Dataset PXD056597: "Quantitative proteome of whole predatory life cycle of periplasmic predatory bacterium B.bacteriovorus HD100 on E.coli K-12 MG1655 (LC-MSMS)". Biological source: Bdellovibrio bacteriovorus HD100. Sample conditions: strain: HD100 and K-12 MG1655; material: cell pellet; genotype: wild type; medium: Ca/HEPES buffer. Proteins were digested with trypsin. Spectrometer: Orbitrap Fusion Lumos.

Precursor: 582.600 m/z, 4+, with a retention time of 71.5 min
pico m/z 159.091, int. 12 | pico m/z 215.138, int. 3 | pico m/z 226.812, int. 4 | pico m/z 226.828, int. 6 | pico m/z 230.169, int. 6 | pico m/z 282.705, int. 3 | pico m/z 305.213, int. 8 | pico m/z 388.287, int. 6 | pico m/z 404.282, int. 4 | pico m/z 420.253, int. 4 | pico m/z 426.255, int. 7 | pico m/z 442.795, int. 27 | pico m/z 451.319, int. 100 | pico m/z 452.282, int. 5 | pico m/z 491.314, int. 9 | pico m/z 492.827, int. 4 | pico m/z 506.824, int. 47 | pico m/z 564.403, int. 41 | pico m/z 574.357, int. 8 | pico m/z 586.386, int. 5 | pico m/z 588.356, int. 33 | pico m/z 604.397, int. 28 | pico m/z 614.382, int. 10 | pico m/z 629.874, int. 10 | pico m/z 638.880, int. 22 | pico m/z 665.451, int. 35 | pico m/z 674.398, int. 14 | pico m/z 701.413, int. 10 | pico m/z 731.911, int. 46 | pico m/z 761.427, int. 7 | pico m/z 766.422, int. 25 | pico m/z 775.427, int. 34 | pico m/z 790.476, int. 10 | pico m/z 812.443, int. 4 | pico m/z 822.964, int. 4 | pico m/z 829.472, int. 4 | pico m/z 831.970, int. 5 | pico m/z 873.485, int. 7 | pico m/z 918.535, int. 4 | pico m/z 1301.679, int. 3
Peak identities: 451.32 [y1 +K(tmtpro)], 564.40 [y2 +L], 282.71 [y2 2+], 665.45 [y3 +T], 452.28 [b1 +(tmtpro)-F], 442.80 [b2 2+ +K(tmtpro)], 506.82 [b3 2+ +Q], 588.36 [b4 2+ +Y], 638.88 [b5 2+ +T], 674.40 [b6 2+ +A], 731.91 [b7 2+ +D], 775.43 [b8 2+ +S], 831.97 [b9 2+ +L], 629.87 [b5-H2O 2+], 766.42 [b8-H2O 2+], 822.96 [b9-H2O 2+], 873.49 [b10-H2O 2+], 215.14 [LT internal], 305.21 [cleaved tag]
Match: (tmtpro)-FK(tmtpro)QYTADSLTLK(tmtpro) (prob. 0.99)
Elemental formula: C89[13C]21H178N18[15N]6O29; Calculated monoisotopic mass: 2326.3718 Da; Intensity explained: 75%; Backbone bonds with an ion: 11 of 11; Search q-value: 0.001; Measured neutral mass: 2326.371 Da; Order not shown by the fragments: none
Probably co-isolated: (tmtpro)-VSLWQQSYK(tmtpro)/3 at m/z 583.01, with 491.31 [b2], 604.40 [b3], 614.38 [y2], 701.41 [y3], 790.48 [b4], 829.47 [y4], 918.54 [b5]